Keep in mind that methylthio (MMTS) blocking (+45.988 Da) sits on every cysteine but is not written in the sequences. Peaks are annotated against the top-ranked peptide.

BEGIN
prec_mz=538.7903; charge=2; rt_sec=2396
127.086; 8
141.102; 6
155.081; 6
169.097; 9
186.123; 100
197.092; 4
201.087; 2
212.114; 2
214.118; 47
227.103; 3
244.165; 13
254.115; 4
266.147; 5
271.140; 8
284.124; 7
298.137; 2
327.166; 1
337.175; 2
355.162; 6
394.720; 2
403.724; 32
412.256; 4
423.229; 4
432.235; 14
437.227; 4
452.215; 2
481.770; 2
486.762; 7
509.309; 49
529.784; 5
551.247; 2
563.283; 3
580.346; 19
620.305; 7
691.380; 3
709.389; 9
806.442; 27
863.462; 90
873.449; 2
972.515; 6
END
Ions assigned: 127.09 internal GP-CO | 141.10 internal AP-CO | 155.08 internal GP | 169.10 internal AP | 186.12 a2 | 197.09 b2-NH3 | 201.09 internal EA | 214.12 b2 | 227.10 internal PE | 244.17 y2 | 254.12 b3-NH3 | 271.14 b3 | 284.12 internal GPE | 298.14 internal PEA | 355.16 internal GPEA | 394.72 y8-H2O++ | 403.72 y8++ | 412.26 y4 | 423.23 y9-H2O++ | 432.24 y9++ | 481.77 y10++ | 509.31 y5 | 529.78 p-H2O++ | 551.25 b6-NH3 | 563.28 internal PEAPPA | 580.35 y6 | 691.38 y7-H2O | 709.39 y7 | 806.44 y8 | 863.46 y9
Match: NVGPEAPPAPK
Est. probability: 99%
Not ruled out: n/a
Modifications: none
Formula: C48H77N13O15
Calculated monoisotopic mass: 1075.5662 Da
Cleavages seen: 8 of 10
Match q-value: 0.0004
Protein match: Secreted protein (HPBE_LOCUS11368, A0A183FTH2)
Residues: 59-69
Organism: Heligmosomoides polygyrus
Observed mass: 1075.566 Da

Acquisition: The sample comes from Heligmosomoides polygyrus bakeri. The study compares the excretory-secretory proteins of Heligmosomoides polygyrus bakeri fourth-stage larvae, males and females, that developed in mice with dextran sulphate sodium-induced colitis or in untreated control mice. Larvae were collected six days after infection, cultured by sex, and their secreted proteins identified by LC-MS/MS. Experimental condition: material: excretory-secretory products; time: L4 stage (6 days post infection). The digesting enzyme was trypsin. Spectra were acquired on LTQ Orbitrap Elite.